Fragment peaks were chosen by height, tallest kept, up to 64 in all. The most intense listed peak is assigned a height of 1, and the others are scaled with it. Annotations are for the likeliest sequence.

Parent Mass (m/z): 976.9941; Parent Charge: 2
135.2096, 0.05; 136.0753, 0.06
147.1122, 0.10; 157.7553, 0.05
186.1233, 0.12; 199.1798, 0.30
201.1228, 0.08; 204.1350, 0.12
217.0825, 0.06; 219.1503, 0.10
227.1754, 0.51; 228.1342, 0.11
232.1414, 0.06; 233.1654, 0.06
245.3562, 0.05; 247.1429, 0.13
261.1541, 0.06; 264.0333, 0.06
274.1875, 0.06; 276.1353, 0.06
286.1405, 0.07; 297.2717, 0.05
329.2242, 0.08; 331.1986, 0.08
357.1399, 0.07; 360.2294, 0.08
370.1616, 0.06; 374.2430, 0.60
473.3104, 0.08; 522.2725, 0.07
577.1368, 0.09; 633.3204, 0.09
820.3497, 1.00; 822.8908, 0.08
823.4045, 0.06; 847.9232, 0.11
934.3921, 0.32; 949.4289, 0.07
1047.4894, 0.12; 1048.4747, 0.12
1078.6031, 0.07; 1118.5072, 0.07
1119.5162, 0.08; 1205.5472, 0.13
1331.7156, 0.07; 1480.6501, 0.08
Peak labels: 147.11: y1 +K; 204.14: y2 +G; 820.35: y8; 934.39: y9 +N; 1047.49: y10 +L; 1118.51: y11 +A; 1205.55: y12 +S; 1480.65: y14 +FQ; 227.18: b2 +II; 374.24: b3 +F; 473.31: b4 +V; 186.12: y2-H2O; 199.18: a2; 219.15: int. FV-CO; 228.13: int. LN; 247.14: int. FV; 276.14: int. FQ; 357.14: int. PGSD; 360.23: int. IFV; 522.27: int. FVFQ; 1119.52: y11 iso1
Rank 1: IIFVFQSALNPGSDEMGK
Match confidence: confident, 99%
PTMs: none
Theoretical neutral mass: 1951.9713 Da
Intensity explained: 70%
Cleavages seen: 10 of 17
Source protein: 4-hydroxyphenylpyruvate dioxygenase (TRIADDRAFT_64341, B3SAN2)
Residues: 88-105

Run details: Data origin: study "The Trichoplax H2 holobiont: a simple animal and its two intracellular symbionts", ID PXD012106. Species: Trichoplax sp. H2. The proteins had been digested by trypsin. The instrument was Q Exactive, and the fragmentation method was HCD.